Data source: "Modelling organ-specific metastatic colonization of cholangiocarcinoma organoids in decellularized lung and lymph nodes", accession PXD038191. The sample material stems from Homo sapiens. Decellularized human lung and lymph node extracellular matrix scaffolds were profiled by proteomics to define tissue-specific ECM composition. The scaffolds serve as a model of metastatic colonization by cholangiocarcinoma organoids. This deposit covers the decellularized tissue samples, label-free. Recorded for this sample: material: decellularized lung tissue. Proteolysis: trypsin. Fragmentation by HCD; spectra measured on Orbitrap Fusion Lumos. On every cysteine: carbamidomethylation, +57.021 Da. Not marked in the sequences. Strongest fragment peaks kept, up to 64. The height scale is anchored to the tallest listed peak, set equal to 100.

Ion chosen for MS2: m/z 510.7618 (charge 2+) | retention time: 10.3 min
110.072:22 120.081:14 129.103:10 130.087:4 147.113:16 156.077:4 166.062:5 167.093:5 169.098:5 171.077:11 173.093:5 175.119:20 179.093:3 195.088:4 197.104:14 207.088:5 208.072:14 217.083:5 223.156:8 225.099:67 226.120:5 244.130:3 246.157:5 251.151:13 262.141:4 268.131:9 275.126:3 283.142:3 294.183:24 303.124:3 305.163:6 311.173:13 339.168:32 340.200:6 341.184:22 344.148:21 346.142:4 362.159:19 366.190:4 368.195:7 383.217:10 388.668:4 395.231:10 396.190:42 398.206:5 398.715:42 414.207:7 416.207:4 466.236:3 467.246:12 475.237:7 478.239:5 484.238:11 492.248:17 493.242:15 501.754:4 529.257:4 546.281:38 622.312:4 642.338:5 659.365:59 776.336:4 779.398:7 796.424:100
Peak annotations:
175.119,y_1 +R
246.157,y_2 +A
383.217,y_3 +H
546.281,y_4 +Y
659.365,y_5 +L
796.424,y_6 +H
398.715,y_6++
467.246,y_7++ +H
225.099,b_2 +SH
362.159,b_3 +H
366.190,y_3-NH3
529.257,y_4-NH3
642.338,y_5-NH3
779.398,y_6-NH3
207.088,b_2-H2O
344.148,b_3-H2O
197.104,a_2
501.754,prec-H2O++
223.156,internal-HL-CO
251.151,internal-HL
275.126,internal-HH
110.072,H immonium
Peptide call: SHHLYHAR
Confidence: secure
Mods: none | Theoretical neutral mass: 1019.5049 Da | Share of listed intensity explained: 56% | Bond coverage: 7 of 7 | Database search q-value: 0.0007 | Protein: Inhibin beta E chain (INHBE, P58166) | Organism: Homo sapiens | Measured neutral mass: 1019.509 Da | Residues the ladder does not order: none